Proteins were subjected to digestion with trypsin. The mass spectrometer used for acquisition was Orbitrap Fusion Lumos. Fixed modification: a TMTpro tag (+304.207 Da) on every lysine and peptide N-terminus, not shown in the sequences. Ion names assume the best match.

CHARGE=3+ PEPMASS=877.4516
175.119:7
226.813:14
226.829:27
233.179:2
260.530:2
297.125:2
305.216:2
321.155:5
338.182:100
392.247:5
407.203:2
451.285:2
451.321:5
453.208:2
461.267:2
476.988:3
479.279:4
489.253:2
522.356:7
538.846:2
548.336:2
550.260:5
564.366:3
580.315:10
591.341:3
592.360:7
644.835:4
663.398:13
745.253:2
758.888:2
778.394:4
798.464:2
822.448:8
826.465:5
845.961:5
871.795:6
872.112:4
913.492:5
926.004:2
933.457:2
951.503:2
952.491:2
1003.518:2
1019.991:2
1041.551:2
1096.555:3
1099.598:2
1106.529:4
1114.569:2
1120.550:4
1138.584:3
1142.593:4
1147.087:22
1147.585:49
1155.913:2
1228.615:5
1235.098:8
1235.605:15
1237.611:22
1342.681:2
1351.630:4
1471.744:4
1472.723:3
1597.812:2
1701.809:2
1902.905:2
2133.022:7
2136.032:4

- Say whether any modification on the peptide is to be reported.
  Yes, it has deamidation on N20.

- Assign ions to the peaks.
  175.119 y1, 338.182 y2, 453.208 y3, 550.260 y4, 580.315 y10²⁺, 644.835 y11²⁺, 758.888 y13²⁺, 1019.991 y19²⁺, 392.247 b1, 479.279 b2, 592.360 b3, 663.398 b4, 826.465 b5, 913.492 b6, 1114.569 b9, 1342.681 b11, 1147.087 b20²⁺, 1228.615 b21²⁺, 321.155 y2-NH3, 1142.593 y10-NH3, 461.267 b2-H2O, 1096.555 b9-H2O, 451.285 a2, 564.366 a3, 798.464 a5, 305.216 whole tag, 1147.585 b20²⁺ 13C

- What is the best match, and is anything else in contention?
  SSLAYSGGSVEEPLSGVRPN[Deamidated]YR (prob. 99%)

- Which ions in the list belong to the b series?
  b1, b2, b3, b4, b5, b6, b9, b11, b20 and b21.

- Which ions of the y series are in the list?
  y1, y2, y3, y4, y10, y11, y13 and y19.